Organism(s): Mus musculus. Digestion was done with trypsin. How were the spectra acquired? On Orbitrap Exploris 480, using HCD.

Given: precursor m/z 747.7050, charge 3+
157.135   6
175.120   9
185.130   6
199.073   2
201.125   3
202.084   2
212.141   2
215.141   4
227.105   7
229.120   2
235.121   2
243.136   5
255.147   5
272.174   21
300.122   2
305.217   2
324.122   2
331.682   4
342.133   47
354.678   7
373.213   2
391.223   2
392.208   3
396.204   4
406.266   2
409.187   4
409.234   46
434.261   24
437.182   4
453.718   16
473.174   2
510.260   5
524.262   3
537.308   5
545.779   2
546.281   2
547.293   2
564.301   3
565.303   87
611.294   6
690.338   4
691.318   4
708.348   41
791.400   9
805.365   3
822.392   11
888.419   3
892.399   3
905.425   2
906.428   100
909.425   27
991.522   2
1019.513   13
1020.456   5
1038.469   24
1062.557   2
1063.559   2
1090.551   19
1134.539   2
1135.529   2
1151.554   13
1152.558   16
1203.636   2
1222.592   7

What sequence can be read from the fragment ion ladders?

The precursor ion at m/z 747.7050 carries charge 3+, so its neutral mass is 2240.093 Da.

Starting from water plus a proton (19.018), the y series reads from the C-terminus:
y1 175.120: +156.102 = R
y2 272.174: +97.054 = P
y3 409.234: +137.060 = H
y4 524.262: +115.028 = D
y5 611.294: +87.032 = S
y6 708.348: +97.054 = P
y7 822.392: +114.044 = N
y8 909.425: +87.033 = S
y9 1038.469: +129.044 = E
y10 1151.554: +113.085 = L/I
y11 1222.592: +71.038 = A
Step from the last y ion to MH+: 1018.51 = unidentified residues

The b ions, taken from the N-terminus, build up from a proton (1.007):
b1 434.261: +433.254 = E with the terminal +304.21
b2 565.303: +131.042 = M
b4 791.400: +226.097 = perhaps E + P (order unknown)
b5 906.428: +115.028 = D
b6 1019.513: +113.085 = L/I
b7 1090.551: +71.038 = A
b8 1203.636: +113.085 = L/I

These singly charged ions give only part of the sequence: (+304.21)-EM<gap 226.097>DLALESNPSDHPR. Read L as L or I.

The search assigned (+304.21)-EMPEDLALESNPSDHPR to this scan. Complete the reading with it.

226.097: PE, 226.095 by calculation
Peptide mass: 2240.070 Da (calculated).

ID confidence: almost certain, 99%
Ion assignments:
int. LA-CO	157.135
y1	175.120
int. LA	185.130
int. DL-CO	201.125
int. SN	202.084
int. LE-CO	215.141
int. PE	227.105
int. DL	229.120
int. HP	235.121
int. LE	243.136
y2-NH3	255.147
y2	272.174
int. PSD	300.122
cleaved tag	305.217
int. PED-H2O	324.122
int. PED	342.133
y6++	354.678
y3-H2O	391.223
y3-NH3	392.208
a1	406.266
y3	409.234
b1	434.261
int. PSDH	437.182
int. MPED	473.174
y4	524.262
a2	537.308
b2-H2O	547.293
b2	565.303
y5	611.294
y6-H2O	690.338
y6-NH3	691.318
y6	708.348
b4	791.400
y7-NH3	805.365
y7	822.392
b5-H2O	888.419
y8-NH3	892.399
b5	906.428
y8	909.425
a6	991.522
b6	1019.513
y9-H2O	1020.456
y9	1038.469
a7	1062.557
a7 isotope	1063.559
b7	1090.551
y10	1151.554
y10 isotope	1152.558
b8	1203.636
y11	1222.592